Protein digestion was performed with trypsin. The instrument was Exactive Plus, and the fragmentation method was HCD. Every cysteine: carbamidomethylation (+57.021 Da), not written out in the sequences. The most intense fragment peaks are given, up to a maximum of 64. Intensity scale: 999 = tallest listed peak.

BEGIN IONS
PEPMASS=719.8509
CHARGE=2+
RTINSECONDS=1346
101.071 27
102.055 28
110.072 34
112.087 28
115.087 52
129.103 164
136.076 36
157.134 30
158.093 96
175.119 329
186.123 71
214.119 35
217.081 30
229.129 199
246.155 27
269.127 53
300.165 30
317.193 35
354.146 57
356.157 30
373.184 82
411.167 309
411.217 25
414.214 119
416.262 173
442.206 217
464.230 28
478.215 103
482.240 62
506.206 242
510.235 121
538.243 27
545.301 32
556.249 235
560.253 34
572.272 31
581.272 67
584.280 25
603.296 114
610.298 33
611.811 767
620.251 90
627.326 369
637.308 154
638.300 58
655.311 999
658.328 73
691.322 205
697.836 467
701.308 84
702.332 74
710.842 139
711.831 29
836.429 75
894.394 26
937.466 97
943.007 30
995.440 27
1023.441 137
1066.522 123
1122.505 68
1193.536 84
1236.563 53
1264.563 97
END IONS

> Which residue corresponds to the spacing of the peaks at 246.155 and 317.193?
The interval measures 71.038 and matches alanine (A), residue mass 71.037.

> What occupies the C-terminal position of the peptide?
It is arginine (R).

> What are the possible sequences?
TDRETYQEVAAR [0.99]

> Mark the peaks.
y1 = 175.119 | y2 = 246.155 | y3 = 317.193 | y4 = 416.262 | y5 = 545.301 | y7 = 836.429 | y8 = 937.466 | y9 = 1066.522 | y10 2+ = 611.811 | b2 = 217.081 | b3 = 373.184 | b7 = 894.394 | b8 = 1023.441 | b9 = 1122.505 | b10 = 1193.536 | b11 = 1264.563 | y1-NH3 = 158.093 | y2-NH3 = 229.129 | y3-NH3 = 300.165 | y10-NH3 2+ = 603.296 | b3-NH3 = 356.157 | a8 = 995.440 | precursor-H2O 2+ = 710.842 | immonium Q = 101.071 | immonium E = 102.055 | immonium R-NH3 = 112.087 | immonium Y = 136.076